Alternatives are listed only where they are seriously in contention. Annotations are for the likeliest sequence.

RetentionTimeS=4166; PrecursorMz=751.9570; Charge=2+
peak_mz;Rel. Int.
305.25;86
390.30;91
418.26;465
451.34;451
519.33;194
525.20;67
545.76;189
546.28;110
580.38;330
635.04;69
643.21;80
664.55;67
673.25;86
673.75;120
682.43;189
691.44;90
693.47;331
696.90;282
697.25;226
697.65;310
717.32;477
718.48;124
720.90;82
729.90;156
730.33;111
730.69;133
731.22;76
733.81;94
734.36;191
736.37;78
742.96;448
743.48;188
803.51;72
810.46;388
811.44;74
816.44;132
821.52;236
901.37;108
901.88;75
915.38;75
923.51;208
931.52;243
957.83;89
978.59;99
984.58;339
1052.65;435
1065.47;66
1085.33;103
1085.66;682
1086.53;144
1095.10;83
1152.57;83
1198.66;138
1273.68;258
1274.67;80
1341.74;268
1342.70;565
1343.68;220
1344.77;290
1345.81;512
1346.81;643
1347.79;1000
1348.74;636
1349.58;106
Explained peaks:
a1+	390.30
b1+	418.26
y1+	451.34
b2+	519.33
y2+	580.38
b3-H2O+	664.55
b3+	682.43
y3+	693.47
precursor-H2O++	742.96
y4-H2O+	803.51
b4+	810.46
b4+ 13C	811.44
y4+	821.52
b5+	923.51
y5+	984.58
b6+	1052.65
y6+	1085.66
y6+ 13C	1086.53
Putative peptide: (tmtpro)-LTYQLEK(tmtpro) (confidence 0.99)
Mods: a TMTpro tag on the N-terminus and a TMTpro tag on K7; Elemental formula: C57[13C]14H117N11[15N]4O19; Monoisotopic mass: 1501.9001 Da; Explained intensity: 36%; Source protein: Transcriptional regulator, MarR family (KY5_5522c, A0A291QFG2); Protein positions: 28-34; Species: Streptomyces formicae; Observed mass: 1501.899 Da

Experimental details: The sample under study is from Streptomyces formicae. Protein digestion was performed with trypsin. Instrument and fragmentation method: Orbitrap Eclipse, CID. Fragment m/z values are accurate only to about 0.5.